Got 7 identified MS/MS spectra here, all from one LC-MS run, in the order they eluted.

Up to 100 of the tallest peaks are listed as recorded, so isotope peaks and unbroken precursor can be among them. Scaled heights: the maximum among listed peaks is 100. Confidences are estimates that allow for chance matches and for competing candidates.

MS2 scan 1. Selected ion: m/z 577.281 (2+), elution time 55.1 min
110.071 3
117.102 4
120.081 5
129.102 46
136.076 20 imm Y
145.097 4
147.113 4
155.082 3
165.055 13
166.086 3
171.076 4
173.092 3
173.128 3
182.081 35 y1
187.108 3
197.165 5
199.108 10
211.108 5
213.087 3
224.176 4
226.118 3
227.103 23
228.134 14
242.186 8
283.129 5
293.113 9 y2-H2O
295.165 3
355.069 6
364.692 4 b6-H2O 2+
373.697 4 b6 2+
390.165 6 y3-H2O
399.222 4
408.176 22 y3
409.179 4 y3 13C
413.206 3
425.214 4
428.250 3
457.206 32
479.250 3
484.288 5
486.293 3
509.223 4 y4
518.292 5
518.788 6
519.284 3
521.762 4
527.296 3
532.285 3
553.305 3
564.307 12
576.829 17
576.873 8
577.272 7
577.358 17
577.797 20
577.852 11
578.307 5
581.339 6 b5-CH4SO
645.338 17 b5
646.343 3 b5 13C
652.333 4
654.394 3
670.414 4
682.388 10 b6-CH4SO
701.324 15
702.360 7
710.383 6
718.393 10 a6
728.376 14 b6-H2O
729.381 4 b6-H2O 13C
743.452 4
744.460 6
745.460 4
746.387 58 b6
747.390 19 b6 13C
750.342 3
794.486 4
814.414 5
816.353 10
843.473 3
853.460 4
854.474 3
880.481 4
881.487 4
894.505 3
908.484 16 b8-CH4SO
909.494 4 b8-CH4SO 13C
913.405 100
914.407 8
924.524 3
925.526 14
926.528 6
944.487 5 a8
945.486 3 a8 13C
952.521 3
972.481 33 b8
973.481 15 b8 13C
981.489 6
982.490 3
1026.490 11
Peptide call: RVM(+15.99)LETPEY
Assignment confidence: secure, 99%
Probably mixed in: KLPDFESRY [z=2] - 242.186 b2; 425.214 y3; 701.324 y5; 816.353 y6; 913.405 y7; 1026.490 y8

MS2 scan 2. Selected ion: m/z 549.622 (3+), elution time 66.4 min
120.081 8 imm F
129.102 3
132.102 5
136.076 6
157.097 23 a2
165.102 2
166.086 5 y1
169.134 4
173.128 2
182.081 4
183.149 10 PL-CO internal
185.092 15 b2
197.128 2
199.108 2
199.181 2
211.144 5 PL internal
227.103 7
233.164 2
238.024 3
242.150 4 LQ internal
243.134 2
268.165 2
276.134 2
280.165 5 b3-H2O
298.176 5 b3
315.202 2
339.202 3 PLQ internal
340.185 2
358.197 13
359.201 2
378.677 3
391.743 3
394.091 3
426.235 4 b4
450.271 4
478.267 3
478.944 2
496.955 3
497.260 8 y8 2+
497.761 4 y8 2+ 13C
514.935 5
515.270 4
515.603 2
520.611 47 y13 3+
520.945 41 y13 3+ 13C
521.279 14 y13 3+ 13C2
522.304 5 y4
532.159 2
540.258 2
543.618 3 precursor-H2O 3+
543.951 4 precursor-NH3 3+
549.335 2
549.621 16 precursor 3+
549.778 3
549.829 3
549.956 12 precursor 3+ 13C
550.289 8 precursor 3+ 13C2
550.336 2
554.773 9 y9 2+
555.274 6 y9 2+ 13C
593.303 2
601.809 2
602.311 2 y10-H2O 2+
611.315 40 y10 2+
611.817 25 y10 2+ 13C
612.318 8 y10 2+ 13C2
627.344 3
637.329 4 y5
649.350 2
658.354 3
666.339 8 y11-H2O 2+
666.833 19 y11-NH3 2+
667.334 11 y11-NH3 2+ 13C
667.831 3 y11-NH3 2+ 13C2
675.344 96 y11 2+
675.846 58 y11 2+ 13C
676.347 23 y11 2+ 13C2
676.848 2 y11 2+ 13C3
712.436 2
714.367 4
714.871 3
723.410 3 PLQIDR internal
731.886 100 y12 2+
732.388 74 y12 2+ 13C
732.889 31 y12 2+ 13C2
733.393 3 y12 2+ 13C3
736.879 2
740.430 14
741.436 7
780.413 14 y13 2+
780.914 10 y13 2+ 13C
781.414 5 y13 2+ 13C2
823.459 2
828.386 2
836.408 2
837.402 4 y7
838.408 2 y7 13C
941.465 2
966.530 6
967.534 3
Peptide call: SPLQIDRAEDRSIF
Assignment confidence: secure, 99%

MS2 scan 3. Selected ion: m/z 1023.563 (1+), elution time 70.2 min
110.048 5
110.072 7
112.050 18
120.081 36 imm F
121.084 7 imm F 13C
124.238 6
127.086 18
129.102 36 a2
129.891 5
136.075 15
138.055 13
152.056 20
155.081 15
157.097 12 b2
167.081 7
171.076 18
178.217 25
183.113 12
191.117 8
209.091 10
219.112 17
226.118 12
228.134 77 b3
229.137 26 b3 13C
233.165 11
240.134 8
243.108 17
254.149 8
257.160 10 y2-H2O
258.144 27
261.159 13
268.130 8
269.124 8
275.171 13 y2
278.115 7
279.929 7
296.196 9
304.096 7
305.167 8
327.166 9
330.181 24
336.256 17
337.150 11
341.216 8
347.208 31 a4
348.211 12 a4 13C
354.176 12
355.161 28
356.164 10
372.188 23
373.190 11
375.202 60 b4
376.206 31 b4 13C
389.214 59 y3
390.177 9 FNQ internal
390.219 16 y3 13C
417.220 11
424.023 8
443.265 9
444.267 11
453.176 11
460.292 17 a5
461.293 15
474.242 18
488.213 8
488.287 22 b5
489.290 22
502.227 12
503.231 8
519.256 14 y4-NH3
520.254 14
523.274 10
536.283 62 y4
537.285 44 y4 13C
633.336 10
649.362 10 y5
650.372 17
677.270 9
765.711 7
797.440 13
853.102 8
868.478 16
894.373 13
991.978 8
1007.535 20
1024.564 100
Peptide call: GVAFIFNQK
Assignment confidence: secure, 99%

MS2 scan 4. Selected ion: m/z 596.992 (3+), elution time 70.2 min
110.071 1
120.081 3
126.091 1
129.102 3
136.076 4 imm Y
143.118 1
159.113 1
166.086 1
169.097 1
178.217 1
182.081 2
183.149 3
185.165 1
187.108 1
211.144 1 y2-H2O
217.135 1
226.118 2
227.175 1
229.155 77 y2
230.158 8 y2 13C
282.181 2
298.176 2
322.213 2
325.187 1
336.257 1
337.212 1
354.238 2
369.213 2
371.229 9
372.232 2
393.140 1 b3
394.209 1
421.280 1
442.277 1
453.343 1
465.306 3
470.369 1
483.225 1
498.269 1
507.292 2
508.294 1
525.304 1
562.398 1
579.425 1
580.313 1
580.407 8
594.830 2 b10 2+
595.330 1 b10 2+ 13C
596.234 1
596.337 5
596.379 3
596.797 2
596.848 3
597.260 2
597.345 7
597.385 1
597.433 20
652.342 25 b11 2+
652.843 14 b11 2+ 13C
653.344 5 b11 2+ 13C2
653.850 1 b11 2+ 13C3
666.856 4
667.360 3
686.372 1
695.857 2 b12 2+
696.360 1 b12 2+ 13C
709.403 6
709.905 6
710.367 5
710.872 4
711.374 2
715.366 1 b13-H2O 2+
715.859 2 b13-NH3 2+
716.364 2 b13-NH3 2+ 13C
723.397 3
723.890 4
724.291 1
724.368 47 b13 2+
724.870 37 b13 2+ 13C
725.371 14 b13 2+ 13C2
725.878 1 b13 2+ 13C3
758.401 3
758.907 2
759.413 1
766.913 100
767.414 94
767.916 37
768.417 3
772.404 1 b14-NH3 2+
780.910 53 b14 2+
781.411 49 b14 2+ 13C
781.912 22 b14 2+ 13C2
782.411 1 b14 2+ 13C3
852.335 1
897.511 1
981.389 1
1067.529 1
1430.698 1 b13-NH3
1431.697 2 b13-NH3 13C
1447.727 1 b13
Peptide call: DNYVIRRTAVDSGIPL
Assignment confidence: probable, 90%

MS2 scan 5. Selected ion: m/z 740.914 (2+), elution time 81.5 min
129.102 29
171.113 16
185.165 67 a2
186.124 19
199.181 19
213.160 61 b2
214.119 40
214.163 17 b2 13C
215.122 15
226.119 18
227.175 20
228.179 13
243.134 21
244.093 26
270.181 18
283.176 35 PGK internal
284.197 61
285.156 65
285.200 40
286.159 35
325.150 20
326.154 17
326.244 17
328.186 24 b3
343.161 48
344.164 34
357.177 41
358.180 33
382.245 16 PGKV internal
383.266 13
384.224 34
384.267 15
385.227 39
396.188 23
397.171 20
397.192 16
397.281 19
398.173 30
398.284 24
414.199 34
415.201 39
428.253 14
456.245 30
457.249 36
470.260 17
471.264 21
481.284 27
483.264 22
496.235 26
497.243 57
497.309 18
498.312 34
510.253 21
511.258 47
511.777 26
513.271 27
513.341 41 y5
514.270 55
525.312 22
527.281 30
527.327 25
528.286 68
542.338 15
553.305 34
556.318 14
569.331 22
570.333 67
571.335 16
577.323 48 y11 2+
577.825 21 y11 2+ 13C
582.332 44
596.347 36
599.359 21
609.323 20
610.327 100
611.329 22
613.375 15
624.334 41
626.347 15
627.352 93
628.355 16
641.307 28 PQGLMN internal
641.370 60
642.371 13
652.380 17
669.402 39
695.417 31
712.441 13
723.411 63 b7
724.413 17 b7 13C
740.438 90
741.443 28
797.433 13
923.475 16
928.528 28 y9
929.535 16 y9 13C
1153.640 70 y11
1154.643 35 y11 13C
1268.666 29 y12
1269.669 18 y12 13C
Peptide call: VLDPQGLMNPGKVL
Assignment confidence: secure, 99%

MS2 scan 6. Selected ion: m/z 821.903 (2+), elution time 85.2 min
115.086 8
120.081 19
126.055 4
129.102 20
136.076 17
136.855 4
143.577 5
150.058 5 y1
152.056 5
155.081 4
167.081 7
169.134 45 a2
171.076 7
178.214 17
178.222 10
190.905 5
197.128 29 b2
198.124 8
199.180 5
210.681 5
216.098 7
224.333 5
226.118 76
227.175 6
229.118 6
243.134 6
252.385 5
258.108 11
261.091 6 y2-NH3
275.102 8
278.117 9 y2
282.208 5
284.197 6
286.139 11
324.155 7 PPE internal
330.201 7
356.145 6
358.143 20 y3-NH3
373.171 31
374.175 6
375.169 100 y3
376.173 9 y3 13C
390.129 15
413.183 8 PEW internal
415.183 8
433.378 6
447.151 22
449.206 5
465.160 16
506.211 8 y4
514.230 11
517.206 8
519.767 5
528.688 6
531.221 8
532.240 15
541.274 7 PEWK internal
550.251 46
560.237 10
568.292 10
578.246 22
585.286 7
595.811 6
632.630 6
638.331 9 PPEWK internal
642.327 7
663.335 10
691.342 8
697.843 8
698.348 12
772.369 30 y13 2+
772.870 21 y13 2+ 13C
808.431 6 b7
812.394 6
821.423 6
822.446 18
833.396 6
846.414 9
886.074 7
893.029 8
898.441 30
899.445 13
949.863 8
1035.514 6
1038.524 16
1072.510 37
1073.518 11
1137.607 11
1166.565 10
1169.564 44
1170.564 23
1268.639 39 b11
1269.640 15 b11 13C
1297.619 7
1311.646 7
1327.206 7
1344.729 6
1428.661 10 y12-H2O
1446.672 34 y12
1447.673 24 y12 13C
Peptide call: VPPEWKALTDMPQM
Assignment confidence: secure, 99%

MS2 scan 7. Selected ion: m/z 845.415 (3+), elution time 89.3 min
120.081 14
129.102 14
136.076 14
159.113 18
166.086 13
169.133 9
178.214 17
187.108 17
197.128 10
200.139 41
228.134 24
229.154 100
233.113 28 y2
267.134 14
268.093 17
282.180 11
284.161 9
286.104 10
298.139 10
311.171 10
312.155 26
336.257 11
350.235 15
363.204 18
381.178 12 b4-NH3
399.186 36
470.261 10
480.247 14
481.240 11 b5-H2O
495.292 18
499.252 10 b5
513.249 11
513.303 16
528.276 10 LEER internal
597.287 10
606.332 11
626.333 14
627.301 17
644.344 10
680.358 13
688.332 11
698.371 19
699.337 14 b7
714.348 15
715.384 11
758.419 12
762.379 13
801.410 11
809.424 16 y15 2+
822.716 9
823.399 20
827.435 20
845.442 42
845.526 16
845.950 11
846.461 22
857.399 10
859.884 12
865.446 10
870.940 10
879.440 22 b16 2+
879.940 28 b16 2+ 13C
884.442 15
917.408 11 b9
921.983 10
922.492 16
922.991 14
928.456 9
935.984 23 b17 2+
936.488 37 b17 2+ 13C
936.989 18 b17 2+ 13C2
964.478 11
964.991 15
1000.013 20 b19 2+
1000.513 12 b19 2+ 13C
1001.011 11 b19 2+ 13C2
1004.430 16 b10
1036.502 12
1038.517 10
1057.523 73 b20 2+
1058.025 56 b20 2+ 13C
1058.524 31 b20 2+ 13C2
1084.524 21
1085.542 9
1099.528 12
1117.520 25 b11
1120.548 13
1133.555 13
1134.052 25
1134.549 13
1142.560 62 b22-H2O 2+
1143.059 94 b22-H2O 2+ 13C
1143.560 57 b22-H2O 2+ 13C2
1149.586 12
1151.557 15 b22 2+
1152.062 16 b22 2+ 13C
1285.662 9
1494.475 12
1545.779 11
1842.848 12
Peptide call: (-17.03)-QKTGTAEMSSILEERILGADTSVD
Assignment confidence: probable, 90%

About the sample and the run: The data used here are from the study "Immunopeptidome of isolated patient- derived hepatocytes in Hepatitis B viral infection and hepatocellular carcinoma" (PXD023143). Species: Homo sapiens. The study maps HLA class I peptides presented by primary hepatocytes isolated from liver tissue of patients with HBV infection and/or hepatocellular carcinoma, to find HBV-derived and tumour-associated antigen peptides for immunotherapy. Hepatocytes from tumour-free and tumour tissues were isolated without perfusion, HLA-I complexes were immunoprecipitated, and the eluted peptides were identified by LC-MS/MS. HLA-I immunoprecipitation from isolated hepatocytes; peptides eluted with 0.15% TFA, 10 kDa filtered, C18/HLB desalted; nanoLC (50 cm C18, 2 h gradient) on Orbitrap Fusion Lumos, positive mode, DDA with HCD fragmentation. Recorded for this sample: extract: HLA-I bound peptides (immunoprecipitation). Take into account that no protease digestion was applied to these peptides. The fragmentation method was HCD, and the measurements were made on Orbitrap Fusion Lumos.